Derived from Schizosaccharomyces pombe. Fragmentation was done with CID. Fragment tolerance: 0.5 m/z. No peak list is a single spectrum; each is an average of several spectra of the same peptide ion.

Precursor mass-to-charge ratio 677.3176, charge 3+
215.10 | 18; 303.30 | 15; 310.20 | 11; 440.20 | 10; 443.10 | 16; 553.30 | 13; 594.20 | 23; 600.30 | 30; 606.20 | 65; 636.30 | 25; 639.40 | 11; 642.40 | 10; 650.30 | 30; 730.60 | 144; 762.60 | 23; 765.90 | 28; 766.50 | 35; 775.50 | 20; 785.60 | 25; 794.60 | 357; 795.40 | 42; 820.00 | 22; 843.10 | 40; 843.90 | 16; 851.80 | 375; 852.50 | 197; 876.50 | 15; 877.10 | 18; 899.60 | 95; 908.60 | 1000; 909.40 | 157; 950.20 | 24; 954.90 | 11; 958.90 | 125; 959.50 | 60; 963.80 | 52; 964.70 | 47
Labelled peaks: 908.60: y16 2+, 851.80: y15 2+, 794.60: y14 2+, 730.60: y12 2+, 958.90: y17 2+, 899.60: y16-H2O 2+, 606.20: y16 3+, 843.10: y15-H2O 2+, 765.90: y13 2+, 636.30: y10 2+, 775.50: y6
Suggested sequence: ITIDGATSM[+15.9949]SFDEDVEKR
Est. probability: 99%
Chemical formula: C84H136N22O34S
Intensity explained: 71%
Bond coverage: 8 of 17
Protein match: Probable transketolase (SPBC2G5.05, Q9URM2)
Protein positions: 194-211
Organism: Schizosaccharomyces pombe
Stretches of unproven order: T7-S8, M9-D12, E13-R18